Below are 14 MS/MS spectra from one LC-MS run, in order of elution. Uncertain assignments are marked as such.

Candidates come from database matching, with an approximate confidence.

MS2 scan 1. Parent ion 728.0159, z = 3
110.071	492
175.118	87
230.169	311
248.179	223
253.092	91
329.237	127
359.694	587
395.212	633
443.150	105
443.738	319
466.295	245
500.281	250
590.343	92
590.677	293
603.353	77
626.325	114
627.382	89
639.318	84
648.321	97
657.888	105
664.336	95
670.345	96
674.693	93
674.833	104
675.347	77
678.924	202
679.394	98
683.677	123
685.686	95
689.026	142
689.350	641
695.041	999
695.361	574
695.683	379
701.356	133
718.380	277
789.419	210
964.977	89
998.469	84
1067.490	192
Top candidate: [TMT6plex]-VHHDAPLSS[Phospho]K[TMT6plex]EHDDG (prob. 0.80) or [TMT6plex]-VHHDAPLS[Phospho]SK[TMT6plex]EHDDG (prob. 0.20)
Precursor neutral mass: 2181.026 Da
Identified fragments under the best match: 110.071 = imm(H), 230.169 = whole tag, 253.092 = int HD, 329.237 = b1+, 359.694 = b4++, 395.212 = b5++, 443.150 = y4+, 443.738 = b6++, 466.295 = b2+, 500.281 = b7++, 603.353 = b3+, 648.321 = y10-H3PO4++, 695.361 = p-H3PO4+++, 718.380 = b4+, 789.419 = b5+, 998.469 = y7-H3PO4+

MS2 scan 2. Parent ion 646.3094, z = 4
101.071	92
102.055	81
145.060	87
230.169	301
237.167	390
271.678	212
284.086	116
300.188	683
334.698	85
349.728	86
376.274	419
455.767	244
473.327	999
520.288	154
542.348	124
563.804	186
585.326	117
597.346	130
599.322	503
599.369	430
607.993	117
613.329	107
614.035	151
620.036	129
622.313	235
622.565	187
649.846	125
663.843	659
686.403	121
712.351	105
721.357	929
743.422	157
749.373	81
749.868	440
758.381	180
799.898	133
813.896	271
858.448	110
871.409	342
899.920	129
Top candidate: [TMT6plex]-LAAGRPDESAEDGQDGSGS[Phospho]PK[TMT6plex] (prob. 0.99)
Precursor neutral mass: 2581.208 Da
Termini: one end was not made by the enzyme
Residues the ladder does not order: L1-G4, P6-D7, S17-S19
Identified fragments: 101.071 = imm(Q), 102.055 = imm(E), 145.060 = int GS, 230.169 = whole tag, 237.167 = y2++, 271.678 = y3-H3PO4++, 300.188 = y4-H3PO4++, 349.728 = b5++, 376.274 = y1+, 455.767 = b7++, 473.327 = y2+, 520.288 = b8++, 542.348 = b4+, 563.804 = b9++, 599.322 = b10++, 599.369 = y4-H3PO4+, 622.313 = y3-H2O+, 663.843 = b11++, 686.403 = y5-H3PO4+, 712.351 = b12-H2O++, 721.357 = b12++, 743.422 = y6-H3PO4+, 749.868 = b13++, 813.896 = b14++, 858.448 = y7-H3PO4+, 871.409 = b15++, 899.920 = b16++

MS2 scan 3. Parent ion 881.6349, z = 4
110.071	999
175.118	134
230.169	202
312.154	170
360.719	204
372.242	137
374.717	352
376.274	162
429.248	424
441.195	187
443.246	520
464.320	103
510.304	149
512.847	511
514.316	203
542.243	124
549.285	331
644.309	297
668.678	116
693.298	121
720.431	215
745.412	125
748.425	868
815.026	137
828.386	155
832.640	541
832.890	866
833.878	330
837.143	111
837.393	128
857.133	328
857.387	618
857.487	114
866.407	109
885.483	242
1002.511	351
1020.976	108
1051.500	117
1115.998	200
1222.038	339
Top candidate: [TMT6plex]-GGLGPHHPNGWGNYGPPNGS[Phospho]RYQS[Phospho]QENVR as its M+2 isotope (prob. 0.30) or [TMT6plex]-GGLGPHHPN[Deamidated]GWGNY[Phospho]GPPNGS[Phospho]RYQSQENVR as its M+1 isotope (prob. 0.15) or [TMT6plex]-GGLGPHHPNGWGNYGPPNGS[Phospho]RY[Phospho]QSQENVR as its M+2 isotope (prob. 0.05) or [TMT6plex]-GGLGPHHPNGWGNYGPPNGSRY[Phospho]QS[Phospho]QENVR as its M+2 isotope (prob. 0.05)
Precursor neutral mass: 3522.510 Da (M+2 peak)
Identified fragments under the best match: 110.071 = imm(H), 175.118 = y1+, 230.169 = whole tag, 374.717 = b6++, 443.246 = b7++, 514.316 = b4+, 693.298 = y11-H3PO4++, 720.431 = a6+, 748.425 = b6+, 857.487 = a7+, 885.483 = b7+

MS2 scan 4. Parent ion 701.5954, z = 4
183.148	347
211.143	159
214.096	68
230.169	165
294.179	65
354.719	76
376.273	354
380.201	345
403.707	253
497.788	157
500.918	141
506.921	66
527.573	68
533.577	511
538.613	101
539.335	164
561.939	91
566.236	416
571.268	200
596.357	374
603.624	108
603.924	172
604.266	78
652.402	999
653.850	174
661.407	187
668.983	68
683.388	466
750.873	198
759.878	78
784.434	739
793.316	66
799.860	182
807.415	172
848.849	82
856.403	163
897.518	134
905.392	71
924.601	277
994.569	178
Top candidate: [TMT6plex]-ARS[Phospho]VT[Phospho]PDRN[Deamidated]GHDLPITSGYK[TMT6plex] (prob. 0.90)
Precursor neutral mass: 2802.352 Da
Residues the ladder does not order: A1-D12
Identified fragments: 183.148 = int LP-CO, 211.143 = int LP, 230.169 = whole tag, 376.273 = y1+, 403.707 = b5-H3PO4++, 497.788 = y7++, 539.335 = y2+, 566.236 = b12+++, 596.357 = y3+, 603.924 = b13+++, 683.388 = y4+, 784.434 = y5+, 799.860 = b12-H3PO4++, 848.849 = b12++, 856.403 = b13-H3PO4++, 897.518 = y6+, 905.392 = b13++, 994.569 = y7+

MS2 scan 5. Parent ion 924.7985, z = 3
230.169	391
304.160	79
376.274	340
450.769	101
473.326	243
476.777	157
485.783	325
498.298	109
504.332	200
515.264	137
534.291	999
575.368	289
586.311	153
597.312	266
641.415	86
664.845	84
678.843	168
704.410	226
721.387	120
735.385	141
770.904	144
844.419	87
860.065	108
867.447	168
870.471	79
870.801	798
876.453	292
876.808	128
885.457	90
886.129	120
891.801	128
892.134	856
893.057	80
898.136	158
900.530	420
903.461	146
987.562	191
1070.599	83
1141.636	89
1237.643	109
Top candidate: [TMT6plex]-NNQPLRN[Deamidated]GS[Phospho]YIAM[Oxidation]SPVEAQK[TMT6plex] (prob. 0.90)
Precursor neutral mass: 2771.374 Da
Residues the ladder does not order: N1-Q3, P4-R6, G8-M13, P15-V16
Identified fragments: 230.169 = whole tag, 376.274 = y1+, 450.769 = y6++, 476.777 = b6++, 504.332 = y2+, 534.291 = b7++, 575.368 = y3+, 586.311 = b3+, 597.312 = b9-H3PO4++, 678.843 = b10-H3PO4++, 704.410 = y4+, 735.385 = b11-H3PO4++, 770.904 = b12-H3PO4++, 844.419 = b13-H3PO4++, 892.134 = p-H3PO4+++, 900.530 = y6+, 903.461 = p-CH4SO+++, 987.562 = y7+, 1070.599 = y8-CH4SO+, 1141.636 = y9-CH4SO+

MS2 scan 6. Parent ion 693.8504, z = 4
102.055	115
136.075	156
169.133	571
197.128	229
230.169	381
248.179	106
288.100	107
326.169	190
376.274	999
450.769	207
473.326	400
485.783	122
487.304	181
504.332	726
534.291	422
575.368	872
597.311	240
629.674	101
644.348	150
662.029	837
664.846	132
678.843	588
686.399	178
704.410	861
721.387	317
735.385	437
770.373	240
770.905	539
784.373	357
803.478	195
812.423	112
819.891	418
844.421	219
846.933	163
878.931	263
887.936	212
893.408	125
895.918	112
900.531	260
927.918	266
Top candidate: [TMT6plex]-NNQPLRN[Deamidated]GS[Phospho]YIAM[Oxidation]SPVEAQK[TMT6plex] (prob. 0.75) or [TMT6plex]-N[Deamidated]NQPLRNGS[Phospho]YIAM[Oxidation]SPVEAQK[TMT6plex] (prob. 0.05)
Precursor neutral mass: 2771.372 Da
Identified fragments under the best match: 102.055 = imm(E), 136.075 = imm(Y), 169.133 = int PV-CO, 197.128 = int PV, 230.169 = whole tag, 326.169 = int PVE, 376.274 = y1+, 450.769 = y6++, 487.304 = y2-NH3+, 504.332 = y2+, 534.291 = b7++, 575.368 = y3+, 597.311 = b9-H3PO4++, 678.843 = b10-H3PO4++, 686.399 = y4-H2O+, 704.410 = y4+, 735.385 = b11-H3PO4++, 770.905 = b12-H3PO4++, 784.373 = b11++, 803.478 = y5+, 819.891 = b12++, 844.421 = b13-H3PO4++, 887.936 = b14-H3PO4++, 893.408 = b13++, 900.531 = y6+, 927.918 = b14-H2O++

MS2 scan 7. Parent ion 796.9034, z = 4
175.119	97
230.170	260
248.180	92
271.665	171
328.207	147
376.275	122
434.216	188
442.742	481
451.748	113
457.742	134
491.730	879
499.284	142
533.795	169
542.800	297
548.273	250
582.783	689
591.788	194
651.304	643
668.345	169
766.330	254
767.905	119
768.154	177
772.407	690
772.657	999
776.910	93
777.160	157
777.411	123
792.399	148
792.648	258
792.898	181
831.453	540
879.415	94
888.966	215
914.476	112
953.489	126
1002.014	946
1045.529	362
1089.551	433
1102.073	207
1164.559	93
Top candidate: [TMT6plex]-RSS[Phospho]LNDLSPEDGSAK[TMT6plex]PLIN[Deamidated]GASSSSR (prob. 0.90)
Precursor neutral mass: 3183.584 Da
Residues the ladder does not order: R1-N5, G12-K15, P16-L17, G20-S25
Identified fragments: 175.119 = y1+, 230.170 = whole tag, 271.665 = b3-H3PO4++, 328.207 = b4-H3PO4++, 434.216 = b5++, 442.742 = b6-H3PO4++, 491.730 = b6++, 499.284 = b7-H3PO4++, 542.800 = b8-H3PO4++, 548.273 = b7++, 582.783 = b8-H2O++, 591.788 = b8++, 651.304 = y7+, 668.345 = y18+++, 766.330 = y8+, 772.407 = p-H3PO4++++, 772.657 = p-H3PO4++++ isotope, 792.399 = p-H2O++++, 792.648 = p-NH3++++, 792.898 = p-NH3++++ isotope, 831.453 = y15++, 879.415 = y9+, 888.966 = y16++, 953.489 = y17++, 1002.014 = y18++, 1045.529 = y19++, 1089.551 = y11+, 1102.073 = y20++, 1164.559 = b8-H2O+

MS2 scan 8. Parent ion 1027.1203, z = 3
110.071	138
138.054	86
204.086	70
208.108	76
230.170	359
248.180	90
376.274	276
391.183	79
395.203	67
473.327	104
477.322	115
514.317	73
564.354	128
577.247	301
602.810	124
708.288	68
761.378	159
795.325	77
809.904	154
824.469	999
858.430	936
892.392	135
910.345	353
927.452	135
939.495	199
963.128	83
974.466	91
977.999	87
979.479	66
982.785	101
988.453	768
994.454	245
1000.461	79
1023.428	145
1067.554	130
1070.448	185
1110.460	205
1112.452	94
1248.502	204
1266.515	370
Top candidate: [TMT6plex]-C[Carbamidomethyl]ADMS[Phospho]DLSSSPPGPYHQDPYSTK[TMT6plex] as its M+1 isotope (prob. 0.65) or [TMT6plex]-C[Carbamidomethyl]ADMSDLSSS[Phospho]PPGPYHQDPYSTK[TMT6plex] as its M+1 isotope (prob. 0.15) or [TMT6plex]-C[Carbamidomethyl]ADMSDLS[Phospho]SSPPGPYHQDPYSTK[TMT6plex] as its M+1 isotope (prob. 0.05)
Precursor neutral mass: 3078.339 Da (M+1 peak)
Identified fragments under the best match: 110.071 = imm(H), 230.170 = whole tag, 376.274 = y1+, 477.322 = y2+, 564.354 = y3+, 602.810 = y8++, 761.378 = y11++, 809.904 = y12++, 824.469 = y5+, 858.430 = y13++, 939.495 = y6+, 1067.554 = y7+

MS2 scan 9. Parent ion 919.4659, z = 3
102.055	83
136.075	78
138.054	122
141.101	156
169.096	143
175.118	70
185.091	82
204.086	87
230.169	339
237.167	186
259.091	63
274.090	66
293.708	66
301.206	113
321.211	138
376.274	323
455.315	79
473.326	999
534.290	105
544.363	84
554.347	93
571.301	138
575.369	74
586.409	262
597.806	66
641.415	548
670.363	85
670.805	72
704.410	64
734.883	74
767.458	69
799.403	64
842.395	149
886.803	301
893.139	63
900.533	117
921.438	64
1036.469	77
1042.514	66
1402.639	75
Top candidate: [TMT6plex]-NNQPLRN[Deamidated]GS[Phospho]YIAMSPVEAQK[TMT6plex] (prob. 0.50) or [TMT6plex]-NNQPLRNGSYIAMS[Phospho]PVEAQK[TMT6plex] as its M+1 isotope (prob. 0.10) or [TMT6plex]-N[Deamidated]NQPLRNGS[Phospho]YIAMSPVEAQK[TMT6plex] (prob. 0.05)
Precursor neutral mass: 2755.376 Da
Identified fragments under the best match: 102.055 = imm(E), 136.075 = imm(Y), 230.169 = whole tag, 376.274 = y1+, 534.290 = b7++, 575.369 = y3+, 704.410 = y4+, 886.803 = p-H3PO4+++, 900.533 = y6+, 1042.514 = b17-H3PO4++

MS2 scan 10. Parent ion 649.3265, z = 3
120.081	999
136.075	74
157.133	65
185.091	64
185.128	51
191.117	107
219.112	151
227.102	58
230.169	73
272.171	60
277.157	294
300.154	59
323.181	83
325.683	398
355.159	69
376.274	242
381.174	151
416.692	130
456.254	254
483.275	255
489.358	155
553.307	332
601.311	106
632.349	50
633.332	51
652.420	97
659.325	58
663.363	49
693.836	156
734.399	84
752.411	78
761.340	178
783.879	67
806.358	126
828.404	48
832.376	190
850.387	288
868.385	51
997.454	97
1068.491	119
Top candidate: [TMT6plex]-PSS[Phospho]PTAFALDPPPSPR (prob. 0.80) or [TMT6plex]-PS[Phospho]SPTAFALDPPPSPR (prob. 0.15)
Precursor neutral mass: 1944.958 Da
Identified fragments under the best match: 120.081 = imm(F), 157.133 = int AL-CO, 185.091 = int PS, 185.128 = int AL, 191.117 = int AF-CO, 219.112 = int AF, 230.169 = whole tag, 272.171 = y2+, 277.157 = y5++, 300.154 = int ALD, 325.683 = y6++, 456.254 = y4+, 483.275 = b3-H3PO4+, 553.307 = y5+, 632.349 = y6-H2O+, 633.332 = y6-NH3+, 752.411 = b6-H3PO4+, 761.340 = b5-H2O+, 832.376 = b6-H2O+, 850.387 = b6+, 997.454 = b7+, 1068.491 = b8+

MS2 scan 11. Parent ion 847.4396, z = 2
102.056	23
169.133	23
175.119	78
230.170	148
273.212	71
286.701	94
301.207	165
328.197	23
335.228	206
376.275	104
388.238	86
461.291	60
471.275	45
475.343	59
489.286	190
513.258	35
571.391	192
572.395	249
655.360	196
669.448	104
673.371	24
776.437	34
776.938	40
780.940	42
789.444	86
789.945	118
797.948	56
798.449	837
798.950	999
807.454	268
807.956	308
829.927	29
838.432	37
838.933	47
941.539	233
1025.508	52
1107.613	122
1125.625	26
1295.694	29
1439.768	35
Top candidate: [TMT6plex]-ASTPS[Phospho]PSADLLGLR (prob. 0.60) or [TMT6plex]-ASTPSPS[Phospho]ADLLGLR (prob. 0.30)
Precursor neutral mass: 1692.865 Da
Identified fragments under the best match: 175.119 = y1+, 230.170 = whole tag, 273.212 = a1+, 301.207 = b1+, 328.197 = y3-NH3+, 388.238 = b2+, 461.291 = a3+, 471.275 = y9++, 489.286 = b3+, 571.391 = y5+, 655.360 = b5-H3PO4+, 798.449 = p-H3PO4++, 798.950 = p-H3PO4++ isotope, 838.432 = p-H2O++, 838.933 = p-H2O++ isotope, 941.539 = y9+, 1025.508 = b9-H3PO4+, 1107.613 = y11-H3PO4+, 1295.694 = y13-H3PO4+

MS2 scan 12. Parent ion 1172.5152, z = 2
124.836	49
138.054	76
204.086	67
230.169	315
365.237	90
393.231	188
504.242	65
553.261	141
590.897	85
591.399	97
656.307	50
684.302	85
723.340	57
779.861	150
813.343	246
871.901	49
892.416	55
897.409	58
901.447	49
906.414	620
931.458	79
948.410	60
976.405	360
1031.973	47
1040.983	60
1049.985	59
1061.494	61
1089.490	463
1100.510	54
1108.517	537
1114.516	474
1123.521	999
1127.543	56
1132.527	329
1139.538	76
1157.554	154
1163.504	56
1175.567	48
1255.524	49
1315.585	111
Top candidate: [TMT6plex]-YC[Carbamidomethyl]MEYIPESRPSS[Phospho]PTAF (prob. 0.98)
Precursor neutral mass: 2343.016 Da
Termini: one end was not made by the enzyme
Residues the ladder does not order: P7-E8, S9-R10, P11-S12, S13-F17
Identified fragments: 230.169 = whole tag, 365.237 = a1+, 393.231 = b1+, 504.242 = y5-H3PO4+, 553.261 = b2+, 656.307 = a3+, 684.302 = b3+, 779.861 = b10++, 813.343 = b4+, 871.901 = b12++, 906.414 = b13-H3PO4++, 931.458 = y9-H3PO4+, 948.410 = a5+, 976.405 = b5+, 1040.983 = b16-H3PO4++, 1061.494 = a6+, 1089.490 = b6+, 1123.521 = p-H3PO4++, 1157.554 = y11-H3PO4+, 1163.504 = p-H2O++, 1255.524 = y11+, 1315.585 = b8+

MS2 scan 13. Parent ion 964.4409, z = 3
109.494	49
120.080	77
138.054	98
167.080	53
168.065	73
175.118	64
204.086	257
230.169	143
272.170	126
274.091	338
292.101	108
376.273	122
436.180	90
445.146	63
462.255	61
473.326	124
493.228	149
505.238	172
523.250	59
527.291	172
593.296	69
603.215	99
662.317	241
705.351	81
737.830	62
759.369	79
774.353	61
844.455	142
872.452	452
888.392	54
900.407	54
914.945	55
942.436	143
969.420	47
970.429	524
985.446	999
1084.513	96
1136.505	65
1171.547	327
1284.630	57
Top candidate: [TMT6plex]-TMMS[Phospho]PLPS[Phospho]P[Oxidation]TGTISVPNSC[Carbamidomethyl]PASPR as its M+1 isotope (prob. 0.90) or [TMT6plex]-TMMS[Phospho]PLP[Oxidation]S[Phospho]PTGTISVPNSC[Carbamidomethyl]PASPR as its M+1 isotope (prob. 0.05)
Precursor neutral mass: 2890.301 Da (M+1 peak)
Residues the ladder does not order: T1-M2, S4-L6, P7-T12, S18-C19, P20-S22
Identified fragments under the best match: 175.118 = y1+, 230.169 = whole tag, 272.170 = y2+, 462.255 = b2+, 493.228 = y9++, 527.291 = y5+, 593.296 = b3+, 662.317 = b4-H3PO4+, 759.369 = b5-H3PO4+, 774.353 = y7+, 872.452 = b6-H3PO4+, 888.392 = y8+, 942.436 = a6+, 970.429 = b6+, 985.446 = y9+, 1084.513 = y10+, 1136.505 = b8-H3PO4+, 1171.547 = y11+, 1284.630 = y12+

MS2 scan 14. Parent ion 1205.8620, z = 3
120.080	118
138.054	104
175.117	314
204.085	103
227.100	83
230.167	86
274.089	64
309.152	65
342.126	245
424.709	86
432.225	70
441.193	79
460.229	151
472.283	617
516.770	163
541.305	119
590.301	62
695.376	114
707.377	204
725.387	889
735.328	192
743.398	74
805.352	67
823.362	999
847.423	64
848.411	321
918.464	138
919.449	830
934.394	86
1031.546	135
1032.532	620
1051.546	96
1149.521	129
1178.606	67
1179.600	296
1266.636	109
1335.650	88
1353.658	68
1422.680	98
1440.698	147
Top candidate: [TMT6plex]-SN[Deamidated]SSELAIFSSSPEDVAT[Phospho]C[Carbamidomethyl]SSPTQPSS[Phospho]PTVR (prob. 0.90)
Precursor neutral mass: 3614.564 Da
Residues the ladder does not order: S1-N2, S3-E5, P13-S21, P22-Q24, P25-S27, P28-V30
Identified fragments: 120.080 = imm(F), 175.117 = y1+, 227.100 = int PE, 230.167 = whole tag, 342.126 = int PED, 432.225 = b2+, 441.193 = int PEDV, 472.283 = y4+, 541.305 = y5-H3PO4+, 725.387 = y7-H3PO4+, 735.328 = b5+, 805.352 = y7-H2O+, 823.362 = y7+, 848.411 = b6+, 919.449 = b7+, 934.394 = y8-NH3+, 1032.532 = b8+, 1051.546 = y10-H3PO4+, 1149.521 = y10+, 1179.600 = b9+, 1266.636 = b10+, 1335.650 = b11-H2O+, 1353.658 = b11+, 1422.680 = b12-H2O+, 1440.698 = b12+

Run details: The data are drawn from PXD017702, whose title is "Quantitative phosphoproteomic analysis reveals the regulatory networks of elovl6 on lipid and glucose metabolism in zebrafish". The sample comes from Danio rerio. Recorded for this sample: material: liver; extract: IMAC phosphopeptide enrichment; tmt mix: wild type and elovl6 knockout livers. The enzyme used for digestion was trypsin. Instrument: Q Exactive Plus (fragmentation by HCD).